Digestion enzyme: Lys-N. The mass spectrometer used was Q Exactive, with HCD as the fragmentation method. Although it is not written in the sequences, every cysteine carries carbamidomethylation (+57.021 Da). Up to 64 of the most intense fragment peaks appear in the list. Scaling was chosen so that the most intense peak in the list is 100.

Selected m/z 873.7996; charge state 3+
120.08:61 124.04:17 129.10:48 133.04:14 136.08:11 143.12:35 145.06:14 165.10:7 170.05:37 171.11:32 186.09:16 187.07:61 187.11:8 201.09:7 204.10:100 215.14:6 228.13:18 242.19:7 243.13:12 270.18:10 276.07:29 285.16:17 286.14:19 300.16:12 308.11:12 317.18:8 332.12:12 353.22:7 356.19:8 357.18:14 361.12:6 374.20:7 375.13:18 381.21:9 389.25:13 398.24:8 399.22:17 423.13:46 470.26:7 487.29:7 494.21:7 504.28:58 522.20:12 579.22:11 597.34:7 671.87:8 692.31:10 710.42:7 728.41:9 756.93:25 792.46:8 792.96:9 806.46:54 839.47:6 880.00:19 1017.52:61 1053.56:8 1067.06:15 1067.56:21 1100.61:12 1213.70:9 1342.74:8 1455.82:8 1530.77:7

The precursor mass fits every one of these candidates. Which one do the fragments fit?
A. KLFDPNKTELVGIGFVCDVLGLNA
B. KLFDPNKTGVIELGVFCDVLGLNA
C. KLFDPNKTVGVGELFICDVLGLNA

(B)
Looking at matched b and y ions, we get 15 for A, 18 for B and 11 for C.

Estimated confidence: 99%
Matched peaks:
  120.08 imm. F
  133.04 imm. C(cam)
  143.12 int(LG-CO)
  171.11 int(LG)
  186.09 y2-H2O
  187.07 y2-NH3
  204.10 y2
  215.14 int(IE-CO)
  228.13 int(LN)
  242.19 b2
  243.13 int(IE)
  270.18 int(GVI)
  276.07 int(CD)
  285.16 int(GLN)
  300.16 y3-NH3
  308.11 int(FC)
  317.18 y3
  356.19 y4-H2O
  357.18 y4-NH3
  374.20 y4
  375.13 int(CDV)
  389.25 b3
  398.24 int(LGLN)
  399.22 int(GVIE)
  423.13 int(FCD)
  470.26 y5-NH3
  487.29 y5
  504.28 b4
  522.20 int(VFCD)
  597.34 int(PNKTGV)
  671.87 b12²⁺
  728.41 b13²⁺
  756.93 b14²⁺
  806.46 b15²⁺
  880.00 b16²⁺
  1017.52 b18²⁺
  1067.06 b19²⁺
  1067.56 b19²⁺ iso1
  1100.61 b10
  1213.70 b11
  1342.74 b12
  1455.82 b13